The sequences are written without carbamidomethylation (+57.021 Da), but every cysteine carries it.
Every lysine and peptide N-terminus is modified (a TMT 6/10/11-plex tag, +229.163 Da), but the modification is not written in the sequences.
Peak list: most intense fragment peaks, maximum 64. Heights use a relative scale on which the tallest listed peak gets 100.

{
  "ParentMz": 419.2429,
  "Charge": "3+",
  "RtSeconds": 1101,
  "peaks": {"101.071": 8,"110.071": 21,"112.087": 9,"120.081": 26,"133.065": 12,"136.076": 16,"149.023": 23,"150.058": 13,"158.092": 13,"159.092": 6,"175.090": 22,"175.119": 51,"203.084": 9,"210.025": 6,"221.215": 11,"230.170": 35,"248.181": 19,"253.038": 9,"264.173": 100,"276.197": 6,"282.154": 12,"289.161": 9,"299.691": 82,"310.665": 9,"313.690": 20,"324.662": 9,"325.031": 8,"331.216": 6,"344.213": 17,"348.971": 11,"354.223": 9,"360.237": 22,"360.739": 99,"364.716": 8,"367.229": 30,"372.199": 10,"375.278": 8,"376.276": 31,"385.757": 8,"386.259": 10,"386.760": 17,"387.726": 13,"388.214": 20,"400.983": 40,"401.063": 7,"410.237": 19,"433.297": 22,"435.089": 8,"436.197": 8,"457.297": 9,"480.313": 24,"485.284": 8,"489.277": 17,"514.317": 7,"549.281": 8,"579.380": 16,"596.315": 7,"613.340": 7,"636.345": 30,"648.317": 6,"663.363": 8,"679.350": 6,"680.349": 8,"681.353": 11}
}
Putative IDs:
#1 HLVQLM(ox)GGR, 99%
PTMs: oxidation on M6
Molecular formula: C51[13C]4H95N16[15N]O14S
Monoisotopic mass: 1254.7070 Da
Cleavages seen: 7 of 8
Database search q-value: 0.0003
Neutral mass: 1254.707 Da
Labelled peaks: y1 (175.12) | whole tag (230.17) | b1 (367.23) | b2 (480.31) | immonium H (110.07) | b3 (579.38) | y1-17 (158.09) | y4-64 (372.20) | b4^2 (354.22) | immonium R-17 (112.09) | y3 (289.16) | immonium Q (101.07) | y4 (436.20) | y5-64 (485.28) | y5 (549.28) | y6-64 (613.34)

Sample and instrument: Organism(s): Oceanidesulfovibrio marinus. The sample: run type: fraction series; strain: CS1; material: cells. The enzyme used for digestion was trypsin. Recorded with HCD fragmentation (instrument: Q Exactive Plus).